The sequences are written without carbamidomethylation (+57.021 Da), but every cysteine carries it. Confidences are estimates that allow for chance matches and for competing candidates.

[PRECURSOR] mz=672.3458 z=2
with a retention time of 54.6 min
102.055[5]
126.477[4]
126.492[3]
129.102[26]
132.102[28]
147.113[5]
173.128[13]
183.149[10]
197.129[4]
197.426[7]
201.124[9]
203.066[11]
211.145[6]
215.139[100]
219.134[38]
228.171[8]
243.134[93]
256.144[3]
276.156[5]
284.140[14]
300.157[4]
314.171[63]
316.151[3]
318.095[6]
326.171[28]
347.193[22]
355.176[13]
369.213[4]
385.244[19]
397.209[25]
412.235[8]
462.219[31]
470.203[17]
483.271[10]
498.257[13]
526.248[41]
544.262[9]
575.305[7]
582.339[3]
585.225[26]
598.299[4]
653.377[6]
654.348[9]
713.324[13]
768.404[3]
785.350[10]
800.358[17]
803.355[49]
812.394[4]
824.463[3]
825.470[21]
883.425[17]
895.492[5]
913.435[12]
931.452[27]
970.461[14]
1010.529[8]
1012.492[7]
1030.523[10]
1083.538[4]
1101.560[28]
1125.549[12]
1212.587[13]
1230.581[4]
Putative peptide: LEAVKPWADDSI (prob. 99%)
Monoisotopic mass: 1342.6769 Da
Precursor mass error: +0.1 ppm
Matched intensity: 59%
Bond coverage: 10 of 11
From protein: GST N-terminal domain-containing protein (SMACR_00542, A0A8S9A122)
Position in protein: 245-256
Taxon: Sordaria macrospora
Observed mass: 1342.677 Da
Termini: one end was not made by the enzyme
What each peak is: a2 = 215.139, b2 = 243.134, b3 = 314.171, y7 = 803.355, y2 = 219.134, y1 = 132.102, y10 = 1101.560, y8 = 931.452, int(PWAD) = 470.203, int(PW) = 284.140, int(PWA) = 355.176, b11 = 1212.587, b10 = 1125.549, y8-18 = 913.435, int(DS) = 203.066, y9 = 1030.523, int(KPWA) = 483.271, y7-18 = 785.350, y2-18 = 201.124, int(KPW) = 412.235, b9 = 1010.529, int(VK) = 228.171, int(DDS) = 318.095, immonium E = 102.055, b8 = 895.492, y11 = 1230.581, y10-18 = 1083.538, int(EAV) = 300.157, b7 = 824.463, y3-18 = 316.151, int(PW-28) = 256.144

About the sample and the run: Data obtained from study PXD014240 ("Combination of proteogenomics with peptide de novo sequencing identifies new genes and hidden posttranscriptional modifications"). Sample source (organism): Sordaria macrospora. Sample conditions: strain: R19027 (wild type); genotype: wild type; genome: PRJNA391581; material: mycelium; time: 7 days; medium: BMM liquid medium; method: trypsin digestion, pH 8. Digested with trypsin.